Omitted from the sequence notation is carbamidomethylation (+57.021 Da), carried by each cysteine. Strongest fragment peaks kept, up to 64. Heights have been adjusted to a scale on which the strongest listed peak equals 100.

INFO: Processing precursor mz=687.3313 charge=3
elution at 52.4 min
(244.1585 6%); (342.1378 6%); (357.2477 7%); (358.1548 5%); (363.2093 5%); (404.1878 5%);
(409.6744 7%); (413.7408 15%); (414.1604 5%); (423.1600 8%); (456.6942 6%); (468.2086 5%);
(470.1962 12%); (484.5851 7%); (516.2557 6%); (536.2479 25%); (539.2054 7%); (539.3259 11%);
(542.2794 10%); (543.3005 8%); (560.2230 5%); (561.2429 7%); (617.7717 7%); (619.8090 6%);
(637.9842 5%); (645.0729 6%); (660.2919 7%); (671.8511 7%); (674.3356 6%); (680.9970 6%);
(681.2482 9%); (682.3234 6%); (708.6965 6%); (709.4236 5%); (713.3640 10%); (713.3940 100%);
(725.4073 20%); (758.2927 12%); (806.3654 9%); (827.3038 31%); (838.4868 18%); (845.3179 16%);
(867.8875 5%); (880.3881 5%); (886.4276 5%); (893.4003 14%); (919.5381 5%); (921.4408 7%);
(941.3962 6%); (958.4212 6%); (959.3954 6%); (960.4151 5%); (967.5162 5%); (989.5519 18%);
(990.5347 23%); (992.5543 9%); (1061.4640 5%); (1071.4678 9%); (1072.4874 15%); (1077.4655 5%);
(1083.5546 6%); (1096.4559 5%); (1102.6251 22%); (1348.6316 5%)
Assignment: HTSSGCQSIIYIPQDVVR (90%)
PTMs: only the fixed ones; Calculated monoisotopic mass: 2059.0157 Da; Intensity explained: 45%; Bond coverage: 7 of 17; Protein match: Isoform 3 of Inositol polyphosphate-4-phosphatase type I A (INPP4A, Q96PE3-3); Position in protein: 388-405; Protein's organism: Homo sapiens
Peak assignments: 713.39 = y6, 413.74 = y7++, 989.55 = y8, 1102.63 = y9, 470.20 = b5, 758.29 = b7, 845.32 = b8, 423.16 = b8++, 958.42 = b9, 1071.47 = b10, 536.25 = b10++, 617.77 = b11++, 543.30 = y9-NH3++, 827.30 = b8-H2O, 414.16 = b8-H2O++, 941.40 = b9-NH3

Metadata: Sample source (organism): Homo sapiens. Proteomic and phosphoproteomic profiling of esophagogastric junction adenocarcinoma tumors and paired normal adjacent tissues from patients. The design supports tumor versus normal adjacent tissue comparisons and comparison of proteomic subtypes among tumors. Conditions of this sample: material: esophagogastric junction tissue. Proteolysis: trypsin. Instrument | autoflex.